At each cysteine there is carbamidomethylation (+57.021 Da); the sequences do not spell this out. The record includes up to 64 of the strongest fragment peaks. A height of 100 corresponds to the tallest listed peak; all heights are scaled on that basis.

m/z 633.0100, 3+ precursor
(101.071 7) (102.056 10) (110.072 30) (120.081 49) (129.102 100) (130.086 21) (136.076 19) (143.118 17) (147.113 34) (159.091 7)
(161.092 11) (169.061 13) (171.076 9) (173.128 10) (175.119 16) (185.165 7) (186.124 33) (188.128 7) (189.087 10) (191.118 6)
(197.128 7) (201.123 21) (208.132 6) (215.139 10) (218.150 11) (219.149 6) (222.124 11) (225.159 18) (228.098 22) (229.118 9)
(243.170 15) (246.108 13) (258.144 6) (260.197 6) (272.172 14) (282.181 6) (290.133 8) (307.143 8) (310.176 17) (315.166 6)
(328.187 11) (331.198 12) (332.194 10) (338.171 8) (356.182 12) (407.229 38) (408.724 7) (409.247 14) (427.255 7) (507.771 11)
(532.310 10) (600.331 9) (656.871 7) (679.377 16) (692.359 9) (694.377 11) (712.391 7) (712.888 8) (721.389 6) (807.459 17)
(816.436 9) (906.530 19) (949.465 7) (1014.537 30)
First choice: [+42.0106]-RTGVELGKPTHFTVNAK
Probability correct: 90%
Modifications: acetylation on the N-terminus
Monoisotopic mass: 1896.0217 Da
Backbone bonds with an ion: 10 of 16
Order taken from the database: R1-V4, G7-K8, P9-T10, T13-V14
Annotation: {"Imm-E": 102.056, "Imm-H": 110.072, "Imm-F": 120.081, "y1-H2O": 129.102, "y1-NH3": 130.086, "y1": 147.113, "y2-NH3": 201.123, "y2": 218.150, "y5-NH3++": 258.144, "a2": 272.172, "y3-NH3": 315.166, "y3": 332.194, "y7++": 408.724, "y9++": 507.771, "y5": 532.310, "y11++": 600.331, "y12++": 656.871, "y6": 679.377, "y13-H2O++": 712.391, "y13-NH3++": 712.888, "y13++": 721.389, "y7": 816.436, "y9": 1014.537}

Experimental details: Biological source: Homo sapiens. Nuclear protein extracts of untreated PBMCs, split into four fractions, digested and analysed by LC-MS/MS on a Q Exactive high-resolution mass spectrometer. Sample conditions: material: peripheral blood mononuclear cells; treatment: untreated control; extract: nuclear proteins; method: Q Exactive LC-MS/MS. Precursors were fragmented using HCD.